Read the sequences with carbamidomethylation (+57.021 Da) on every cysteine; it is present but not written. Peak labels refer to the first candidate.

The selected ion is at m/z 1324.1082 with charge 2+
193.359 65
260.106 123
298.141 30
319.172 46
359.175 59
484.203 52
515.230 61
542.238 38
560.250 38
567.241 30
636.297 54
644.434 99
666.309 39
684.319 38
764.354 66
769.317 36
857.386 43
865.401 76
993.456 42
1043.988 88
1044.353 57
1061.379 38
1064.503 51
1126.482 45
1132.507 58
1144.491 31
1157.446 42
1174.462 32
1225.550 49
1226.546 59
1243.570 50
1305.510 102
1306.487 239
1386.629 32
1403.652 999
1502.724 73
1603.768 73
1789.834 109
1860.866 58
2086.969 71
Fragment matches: 1403.652 -> y15, 260.106 -> b2, 1789.834 -> y19, 1043.988 -> y22++, 865.401 -> y9, 1502.724 -> y16, 1603.768 -> y17, 2086.969 -> y22, 764.354 -> y8, 1226.546 -> b12-NH3, 359.175 -> b3, 1860.866 -> y20, 636.297 -> y6, 484.203 -> int PEAGE, 1064.503 -> y11, 1243.570 -> b12, 1225.550 -> b12-H2O, 319.172 -> y3, 1126.482 -> b11-H2O, 857.386 -> b8, 993.456 -> y10, 542.238 -> b5-H2O, 560.250 -> b5, 769.317 -> b7-NH3, 1386.629 -> y15-NH3, 1144.491 -> b11, 298.141 -> int PEA
Ranked matches:
#1 MQVSNPEAGETVPGGQAQTGASTESGR picked at isotope +1 (confidence 0.90)
Mods: none; Calculated monoisotopic mass: 2645.1987 Da; Matched intensity: 73%; Species: Homo sapiens; Observed mass: 2646.202 Da (M+1 peak)

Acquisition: The sample was taken from Homo sapiens. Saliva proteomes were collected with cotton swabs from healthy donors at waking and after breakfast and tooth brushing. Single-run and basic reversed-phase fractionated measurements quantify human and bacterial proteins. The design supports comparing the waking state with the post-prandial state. Sample conditions: material: saliva; clinical group: healthy; fraction: 5. Ion dissociation was performed by HCD.